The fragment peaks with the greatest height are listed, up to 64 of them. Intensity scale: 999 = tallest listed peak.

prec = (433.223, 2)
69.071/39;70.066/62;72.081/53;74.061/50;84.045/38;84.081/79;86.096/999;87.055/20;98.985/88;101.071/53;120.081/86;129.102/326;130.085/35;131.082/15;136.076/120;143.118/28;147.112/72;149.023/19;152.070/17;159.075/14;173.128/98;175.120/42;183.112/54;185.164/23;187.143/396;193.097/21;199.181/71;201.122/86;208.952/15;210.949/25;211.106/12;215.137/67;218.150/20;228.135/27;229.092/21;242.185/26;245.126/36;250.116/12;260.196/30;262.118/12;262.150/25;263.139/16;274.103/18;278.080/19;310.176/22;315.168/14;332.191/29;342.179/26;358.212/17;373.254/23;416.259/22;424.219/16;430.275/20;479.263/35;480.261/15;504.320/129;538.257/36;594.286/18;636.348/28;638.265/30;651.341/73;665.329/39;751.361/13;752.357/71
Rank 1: ISADFNAK (confidence 99%)
Chemical formula: C38H60N10O13
Calculated monoisotopic mass: 864.4341 Da
Protein match: Nuclear protein STH1/NPS1 (STH1, P32597)
Organism: Saccharomyces cerevisiae
Fragment assignments: y1 147.112, y2 218.150, y3 332.191, y4 479.263, y5 594.286, y6 665.329, y7 752.357, b2 201.122, y1-H2O 129.102, y1-NH3 130.085, y3-NH3 315.168, b2-H2O 183.112, a2 173.128, p-H2O++ 424.219, int SA-CO 131.082, int SA 159.075, int FN 262.118, int SAD 274.103, imm K-NH3 84.081, imm L/I 86.096, imm N 87.055, imm F 120.081

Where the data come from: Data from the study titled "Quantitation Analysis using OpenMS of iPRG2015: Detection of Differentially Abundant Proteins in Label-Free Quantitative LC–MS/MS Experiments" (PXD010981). Material from Saccharomyces cerevisiae was analysed. Recorded for this sample: strain: S288c (ATCC 204508); material: tryptic digest of whole cells with spiked-in protein digests; spike-in mixture: sample 1. The proteins were cleaved with trypsin. Mass spectrometer Q Exactive, fragmentation HCD.